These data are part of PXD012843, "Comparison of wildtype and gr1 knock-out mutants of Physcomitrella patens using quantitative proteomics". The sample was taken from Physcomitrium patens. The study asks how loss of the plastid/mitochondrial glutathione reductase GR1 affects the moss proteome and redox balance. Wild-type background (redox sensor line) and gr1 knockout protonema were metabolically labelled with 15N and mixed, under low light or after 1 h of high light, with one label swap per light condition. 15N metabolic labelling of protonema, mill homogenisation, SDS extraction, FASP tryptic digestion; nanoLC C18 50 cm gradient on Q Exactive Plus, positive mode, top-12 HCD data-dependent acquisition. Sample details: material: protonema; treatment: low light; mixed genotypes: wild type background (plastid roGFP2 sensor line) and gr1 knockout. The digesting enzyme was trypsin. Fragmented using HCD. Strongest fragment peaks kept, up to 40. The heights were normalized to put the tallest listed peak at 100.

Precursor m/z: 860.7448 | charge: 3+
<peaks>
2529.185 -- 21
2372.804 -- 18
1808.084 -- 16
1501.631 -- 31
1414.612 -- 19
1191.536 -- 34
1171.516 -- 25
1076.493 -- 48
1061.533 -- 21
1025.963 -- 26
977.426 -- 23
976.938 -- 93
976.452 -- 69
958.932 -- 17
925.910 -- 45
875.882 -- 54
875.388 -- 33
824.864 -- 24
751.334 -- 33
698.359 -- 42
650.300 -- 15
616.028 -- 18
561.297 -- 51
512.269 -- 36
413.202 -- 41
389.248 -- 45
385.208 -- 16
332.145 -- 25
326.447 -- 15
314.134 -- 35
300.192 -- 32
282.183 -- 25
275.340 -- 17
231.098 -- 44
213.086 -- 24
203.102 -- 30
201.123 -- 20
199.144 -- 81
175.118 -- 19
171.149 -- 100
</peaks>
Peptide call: VVTETVTTTFSDQTDEQHGDTIR
Posterior probability: 99%
PTMs: none | Molecular formula: C107H170N30O44 | Calculated monoisotopic mass: 2579.1987 Da | Intensity explained: 72% | Backbone bonds with an ion: 15 of 22 | Residues whose order the peaks leave open: V6-T7, T14-Q17, G19-D20, T21-I22
Explained peaks:
175.118 → y1 +R
389.248 → y3 +TI
561.297 → y5 +GD
698.359 → y6 +H
1171.516 → y10
650.300 → y11++ +Q
1414.612 → y12 +D
1501.631 → y13 +S
751.334 → y13++
824.864 → y14++ +F
875.388 → y15++ +T
925.910 → y16++ +T
1025.963 → y18++ +VT
1076.493 → y19++ +T
1191.536 → y21++ +TE
199.144 → b2 +VV
300.192 → b3 +T
282.183 → b3-H2O
512.269 → b5-H2O
171.149 → a2
201.123 → int. VT
203.102 → int. TT
213.086 → int. TE-H2O
231.098 → int. TE
314.134 → int. TET-H2O
332.145 → int. TET
875.882 → y15++ isotope